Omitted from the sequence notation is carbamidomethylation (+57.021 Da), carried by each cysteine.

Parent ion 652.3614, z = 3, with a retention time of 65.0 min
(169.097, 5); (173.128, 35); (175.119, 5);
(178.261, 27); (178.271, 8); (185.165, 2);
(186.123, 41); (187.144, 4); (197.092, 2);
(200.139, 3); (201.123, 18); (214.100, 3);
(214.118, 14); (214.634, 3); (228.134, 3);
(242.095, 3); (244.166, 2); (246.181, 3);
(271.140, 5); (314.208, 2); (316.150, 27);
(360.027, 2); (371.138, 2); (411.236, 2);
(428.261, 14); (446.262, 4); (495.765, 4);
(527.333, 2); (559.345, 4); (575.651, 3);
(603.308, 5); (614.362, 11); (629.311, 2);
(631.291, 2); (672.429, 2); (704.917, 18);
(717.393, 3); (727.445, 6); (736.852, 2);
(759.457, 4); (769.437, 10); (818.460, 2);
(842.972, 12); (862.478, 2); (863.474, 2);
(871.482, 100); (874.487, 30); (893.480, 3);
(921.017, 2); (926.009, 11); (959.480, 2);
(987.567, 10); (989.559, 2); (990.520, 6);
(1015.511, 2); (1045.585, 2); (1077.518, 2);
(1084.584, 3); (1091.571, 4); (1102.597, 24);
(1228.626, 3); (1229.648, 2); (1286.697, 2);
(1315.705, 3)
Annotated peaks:
y1 +R 175.119
y4 +PGV 428.261
y4++ 214.634
y5 +V 527.333
y6 +S 614.362
y7 +L 727.445
y13++ 704.917
y14++ +E 769.437
y15++ +F 842.972
y16++ +G 871.482
y17++ +V 921.017
b2 +NV 214.118
b3 +G 271.140
b11 1228.626
y4-NH3 411.236
y16-H2O++ 862.478
b2-NH3 197.092
a2 186.123
internal LLS 314.208
Putative IDs:
* NVGFEPVRDTLLSVPGVR (confidence 99%)
Elemental formula: C87H143N25O26 | Calculated monoisotopic mass: 1954.0636 Da | Intensity explained: 46% | Bond coverage: 10 of 17 | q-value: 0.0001 | Precursor neutral mass: 1954.062 Da
Probably co-isolated: SLDLDSIIAEVK, charge 2, m/z 651.86; its peaks: b2 201.123, y2 246.181, b3 316.150, y4 446.262, y5 559.345, b6 631.291, y6 672.429, y7 759.457, y8 874.487, y9 987.567, y10 1102.597

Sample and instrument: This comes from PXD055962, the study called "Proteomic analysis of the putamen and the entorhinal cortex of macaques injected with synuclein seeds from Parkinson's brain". The sample: organism: Papio (baboon). Peptides were generated by digestion with trypsin. The fragmentation method was HCD, and the measurements were made on Orbitrap Fusion Lumos.